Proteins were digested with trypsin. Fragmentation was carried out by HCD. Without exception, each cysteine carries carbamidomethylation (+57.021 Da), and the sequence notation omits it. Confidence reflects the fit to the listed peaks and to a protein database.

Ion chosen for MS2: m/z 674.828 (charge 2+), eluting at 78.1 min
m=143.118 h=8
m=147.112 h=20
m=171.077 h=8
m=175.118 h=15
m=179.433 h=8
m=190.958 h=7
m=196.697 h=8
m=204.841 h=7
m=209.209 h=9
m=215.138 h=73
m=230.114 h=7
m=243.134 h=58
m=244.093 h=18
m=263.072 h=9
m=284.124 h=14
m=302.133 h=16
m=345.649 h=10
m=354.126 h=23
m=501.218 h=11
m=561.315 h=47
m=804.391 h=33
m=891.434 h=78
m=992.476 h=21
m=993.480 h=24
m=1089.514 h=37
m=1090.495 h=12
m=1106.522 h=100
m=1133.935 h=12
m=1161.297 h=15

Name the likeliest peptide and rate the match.
LENTSNESWLR [99%]

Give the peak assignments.
175.118  y1
215.138  a2
243.134  b2
244.093  EN internal
561.315  y4
804.391  y6
891.434  y7
992.476  y8
993.480  y8 isotope
1089.514  y9-NH3
1106.522  y9

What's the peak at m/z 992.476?
You are looking at y8 at m/z 992.476, which corresponds to the last 8 residues (TSNESWLR), charge 1+.